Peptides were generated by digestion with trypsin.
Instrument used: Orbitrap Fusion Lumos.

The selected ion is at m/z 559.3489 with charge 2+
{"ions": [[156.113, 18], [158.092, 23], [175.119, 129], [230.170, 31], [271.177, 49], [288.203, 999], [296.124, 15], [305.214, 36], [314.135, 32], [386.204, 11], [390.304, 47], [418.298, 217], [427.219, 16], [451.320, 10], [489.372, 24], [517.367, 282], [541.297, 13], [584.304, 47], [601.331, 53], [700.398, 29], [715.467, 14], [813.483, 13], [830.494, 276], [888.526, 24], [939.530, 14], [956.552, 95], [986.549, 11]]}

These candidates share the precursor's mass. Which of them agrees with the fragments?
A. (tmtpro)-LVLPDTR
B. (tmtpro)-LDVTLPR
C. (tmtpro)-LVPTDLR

C; (tmtpro)-LVPTDLR. Ion types: b and y; matched: 5 for A, 3 for B and 8 for C.

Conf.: near certain, 99%
Identified fragments: y1-NH3 at 158.092, y1 at 175.119, y2-NH3 at 271.177, y2 at 288.203, internal PTD-H2O at 296.124, intact tag at 305.214, internal PTD at 314.135, y3-NH3 at 386.204, a1 at 390.304, b1 at 418.298, internal PTDL at 427.219, a2 at 489.372, b2 at 517.367, y5-NH3 at 584.304, y5 at 601.331, y6 at 700.398, b4 at 715.467, b5 at 830.494